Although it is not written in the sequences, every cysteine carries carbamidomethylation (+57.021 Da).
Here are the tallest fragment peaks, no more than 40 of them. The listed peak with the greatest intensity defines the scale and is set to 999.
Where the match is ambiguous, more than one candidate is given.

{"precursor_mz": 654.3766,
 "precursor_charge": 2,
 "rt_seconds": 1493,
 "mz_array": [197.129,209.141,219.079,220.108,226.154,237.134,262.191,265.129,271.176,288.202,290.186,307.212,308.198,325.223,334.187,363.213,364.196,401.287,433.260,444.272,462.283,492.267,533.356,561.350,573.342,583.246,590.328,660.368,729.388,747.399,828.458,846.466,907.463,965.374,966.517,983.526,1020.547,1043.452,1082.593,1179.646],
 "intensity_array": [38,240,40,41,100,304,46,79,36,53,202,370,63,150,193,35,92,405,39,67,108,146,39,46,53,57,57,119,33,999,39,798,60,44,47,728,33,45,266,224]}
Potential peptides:
1. KPVHVSSGDLLR | 0.99
Molecular formula: C57H98N18O17
Mass error: +2.2 ppm
Backbone bonds with an ion: 8 of 11
From protein: Adenylate kinase (LMXM_21_1250, E9AVA9)
Location: 83-94
Organism: Leishmania mexicana
Neutral mass: 1306.739 Da
Residues whose order the peaks leave open: S7-D9, L11-R12
Fragment matches: 747.399 [y7], 846.466 [y8], 983.526 [y9], 401.287 [y3], 307.212 [b3-18], 237.134 [int(VH)], 1082.593 [y10], 209.141 [int(VH-28)], 1179.646 [y11], 334.187 [int(PVH)], 325.223 [b3], 492.267 [y9^2], 660.368 [y6], 462.283 [b4], 226.154 [b2], 444.272 [b4-18], 308.198 [b3-17], 907.463 [b9], 590.328 [y11^2], 288.202 [y2], 561.350 [b5], 828.458 [y8-18], 533.356 [a5], 197.129 [int(PV)], 271.176 [y2-17], 1020.547 [b10], 729.388 [y7-18]

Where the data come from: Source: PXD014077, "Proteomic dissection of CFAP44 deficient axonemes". The sample under study is from Leishmania mexicana MHOM/GT/2001/U1103. Recorded for this sample: strain: MHOM/GT/2001/U1103 Cas9 T7; material: flagellar skeletons (axonemes) of promastigotes; genotype: parental (Cas9 T7); extract: detergent- and salt-insoluble flagellar skeleton fraction. Digestion of the proteins employed trypsin. Peptides were fragmented with HCD and the spectra were recorded on Q Exactive.